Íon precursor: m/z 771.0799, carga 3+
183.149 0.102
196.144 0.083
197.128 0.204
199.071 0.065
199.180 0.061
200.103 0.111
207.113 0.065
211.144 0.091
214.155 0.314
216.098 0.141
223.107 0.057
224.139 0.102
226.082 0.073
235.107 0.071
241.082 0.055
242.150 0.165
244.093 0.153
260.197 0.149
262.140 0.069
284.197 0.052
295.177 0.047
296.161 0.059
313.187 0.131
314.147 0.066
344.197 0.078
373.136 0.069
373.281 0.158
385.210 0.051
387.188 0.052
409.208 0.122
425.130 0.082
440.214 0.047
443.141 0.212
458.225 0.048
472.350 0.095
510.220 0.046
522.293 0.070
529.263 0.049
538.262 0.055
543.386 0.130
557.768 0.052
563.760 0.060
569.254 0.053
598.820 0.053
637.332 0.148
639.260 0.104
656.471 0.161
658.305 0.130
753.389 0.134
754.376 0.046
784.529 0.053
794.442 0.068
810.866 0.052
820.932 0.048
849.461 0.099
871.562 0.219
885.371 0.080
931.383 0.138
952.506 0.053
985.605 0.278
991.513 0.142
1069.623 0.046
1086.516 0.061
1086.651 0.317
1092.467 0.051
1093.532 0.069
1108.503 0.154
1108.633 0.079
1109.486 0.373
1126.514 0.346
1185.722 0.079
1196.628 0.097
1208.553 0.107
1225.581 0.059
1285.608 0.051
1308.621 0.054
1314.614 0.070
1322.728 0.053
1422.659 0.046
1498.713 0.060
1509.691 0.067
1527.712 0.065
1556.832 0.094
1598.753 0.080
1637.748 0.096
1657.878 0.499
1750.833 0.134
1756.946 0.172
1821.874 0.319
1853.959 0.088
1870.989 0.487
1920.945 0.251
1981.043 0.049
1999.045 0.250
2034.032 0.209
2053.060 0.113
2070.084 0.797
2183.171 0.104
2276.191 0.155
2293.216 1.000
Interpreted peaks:
mz,ion
260.197,y2+ +LK
373.281,y3+ +L
472.350,y4+ +V
543.386,y5+ +A
656.471,y6+ +L
784.529,y7+ +Q
871.562,y8+ +S
985.605,y9+ +N
1086.651,y10+ +T
1185.722,y11+ +V
1322.728,y12+ +D[Cation:Na]
1556.832,y14+ +SF
1657.878,y15+ +T
1756.946,y16+ +V
1870.989,y17+ +N
1999.045,y18+ +Q
2070.084,y19+ +A
2183.171,y20+ +L
242.150,b2+ +QL
313.187,b3+ +A
1126.514,b10+
1225.581,b11+ +V
1527.712,b14+ +TNS
1069.623,y10-NH3+
820.932,y15-NH3++
1853.959,y17-NH3+
1981.043,y18-H2O+
991.513,y18-NH3++
2053.060,y19-NH3+
224.139,b2-H2O+
295.177,b3-H2O+
296.161,b3-NH3+
538.262,b5-NH3+
637.332,b6-NH3+
1108.503,b10-H2O+
1109.486,b10-NH3+
1208.553,b11-NH3+
1308.621,b12-H2O+
1422.659,b13-H2O+
1509.691,b14-H2O+
1637.748,b15-H2O+
1750.833,b16-H2O+
1821.874,b17-H2O+
1920.945,b18-H2O+
2034.032,b19-H2O+
214.155,a2+
200.103,AQ internal
207.113,SF-CO internal
216.098,TN internal
235.107,SF internal
284.197,LAV internal
314.147,AQN internal
Leading candidate: QLAQNVTSFDVTNSQLAVLLK with a sodium ion in place of a proton (+21.982 Da); the site is not settled
Estimated probability: 0.90
From protein: Nucleoporin NUP159 (NUP159, P40477) | Protein's organism: Saccharomyces cerevisiae

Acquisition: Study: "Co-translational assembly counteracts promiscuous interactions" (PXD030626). Derived from Saccharomyces cerevisiae. Experimental condition: material: affinity pull-down eluate. Peptides were generated by digestion with trypsin. The measurements were made on Orbitrap Fusion Lumos. Charge deconvolution was applied to those fragments whose charge was readable.